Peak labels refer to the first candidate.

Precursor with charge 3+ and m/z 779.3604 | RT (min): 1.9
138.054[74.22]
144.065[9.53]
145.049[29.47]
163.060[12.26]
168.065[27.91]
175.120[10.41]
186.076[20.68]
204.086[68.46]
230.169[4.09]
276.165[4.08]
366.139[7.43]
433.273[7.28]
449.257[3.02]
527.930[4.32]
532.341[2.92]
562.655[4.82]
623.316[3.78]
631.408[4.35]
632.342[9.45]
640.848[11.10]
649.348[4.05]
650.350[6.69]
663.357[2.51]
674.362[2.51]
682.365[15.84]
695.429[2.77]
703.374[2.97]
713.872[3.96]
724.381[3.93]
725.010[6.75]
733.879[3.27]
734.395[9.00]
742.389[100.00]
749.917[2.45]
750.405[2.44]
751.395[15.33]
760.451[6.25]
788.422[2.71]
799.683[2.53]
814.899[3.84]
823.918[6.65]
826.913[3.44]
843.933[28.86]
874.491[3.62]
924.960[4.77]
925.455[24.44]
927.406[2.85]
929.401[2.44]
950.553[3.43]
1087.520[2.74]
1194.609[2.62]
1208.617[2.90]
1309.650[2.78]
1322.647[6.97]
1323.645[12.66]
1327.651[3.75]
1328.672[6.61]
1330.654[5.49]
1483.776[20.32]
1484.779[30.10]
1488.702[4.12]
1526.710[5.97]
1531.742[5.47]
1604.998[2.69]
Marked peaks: 175.120 y1 | 276.165 y2 | 433.273 b1 | 532.341 b2 | 631.408 b3 | 760.451 b4 | 874.491 b5 | 138.054 oxonium HexNAc fragment | 144.065 oxonium HexNAc fragment | 168.065 oxonium HexNAc-2H2O | 186.076 oxonium HexNAc-H2O | 204.086 oxonium HexNAc | 366.139 oxonium HexHexNAc | 640.848 Y0²⁺ | 725.010 Y5³⁺ | 742.389 Y1²⁺ | 843.933 Y2²⁺ | 924.960 Y3²⁺ | 1483.776 Y1 | 925.455 Y3²⁺ M+1 | 1484.779 Y1 M+1
Rank 1: [+304.2071]-QVVEN[+1054.3700]MTR as its M+1 isotope 0.90
Matched intensity: 66%
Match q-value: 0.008
Protein match: Lysosomal alpha-glucosidase (GAA, P10253)
Protein positions: 386-393
Species: Homo sapiens
Precursor neutral mass: 2335.059 Da (M+1 peak)

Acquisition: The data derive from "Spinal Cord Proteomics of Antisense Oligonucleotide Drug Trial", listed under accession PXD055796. The sample is from Homo sapiens. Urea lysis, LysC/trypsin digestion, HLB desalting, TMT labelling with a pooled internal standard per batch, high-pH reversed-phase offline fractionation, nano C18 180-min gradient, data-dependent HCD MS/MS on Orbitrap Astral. Sample details: run type: fraction series; material: spinal cord tissue; extract: high-pH reversed-phase peptide fraction; fraction: 55. The digesting enzyme was trypsin. MS/MS on Orbitrap Astral, fragmentation by HCD.